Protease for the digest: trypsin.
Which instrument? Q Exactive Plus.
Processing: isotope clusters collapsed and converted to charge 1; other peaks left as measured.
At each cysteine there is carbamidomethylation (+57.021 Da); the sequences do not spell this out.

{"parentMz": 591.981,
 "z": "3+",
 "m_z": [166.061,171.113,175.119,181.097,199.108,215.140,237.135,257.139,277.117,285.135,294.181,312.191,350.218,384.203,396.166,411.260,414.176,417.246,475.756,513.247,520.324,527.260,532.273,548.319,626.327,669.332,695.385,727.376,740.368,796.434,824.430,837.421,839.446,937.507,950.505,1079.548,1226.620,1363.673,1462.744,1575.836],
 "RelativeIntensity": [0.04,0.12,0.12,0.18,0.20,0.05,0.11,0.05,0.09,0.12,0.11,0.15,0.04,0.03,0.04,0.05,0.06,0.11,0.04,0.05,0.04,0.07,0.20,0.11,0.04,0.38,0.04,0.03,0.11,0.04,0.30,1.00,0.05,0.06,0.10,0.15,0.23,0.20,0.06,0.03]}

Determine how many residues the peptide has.
A total of 15 residues.

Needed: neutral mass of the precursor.
1772.921 Da; that is (m/z − 1.00728) times 3.

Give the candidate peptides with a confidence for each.
PTIVHFEIPAHDIER [near certain]

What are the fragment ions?
y1 = 175.119; y3 = 417.246; y4 = 532.273; y5 = 669.332; y6 = 740.368; y7 = 837.421; y8 = 950.505; y8²⁺ = 475.756; y9 = 1079.548; y10 = 1226.620; y11 = 1363.673; y12 = 1462.744; y13 = 1575.836; b2 = 199.108; b3 = 312.191; b4 = 411.260; b5 = 548.319; b6 = 695.385; b7 = 824.430; b8 = 937.507; b2-H2O = 181.097; b3-H2O = 294.181; a2 = 171.113; a5 = 520.324; a7 = 796.434; internal TI = 215.140; internal VH = 237.135; internal HF-CO = 257.139; internal FE = 277.117; internal HF = 285.135; internal IVH = 350.218; internal VHF = 384.203; internal HFE-H2O = 396.166; internal HFE = 414.176; internal VHFE = 513.247; internal HFEI = 527.260

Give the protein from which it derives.
Putative glyoxalase/bleomycin resistance domain protein (NVIE_014480, A0A060HGD4), residues 4 to 18.

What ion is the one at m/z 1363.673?
m/z 1363.673 is labelled y11, which refers to the last 11 residues (HFEIPAHDIER), charge 1+.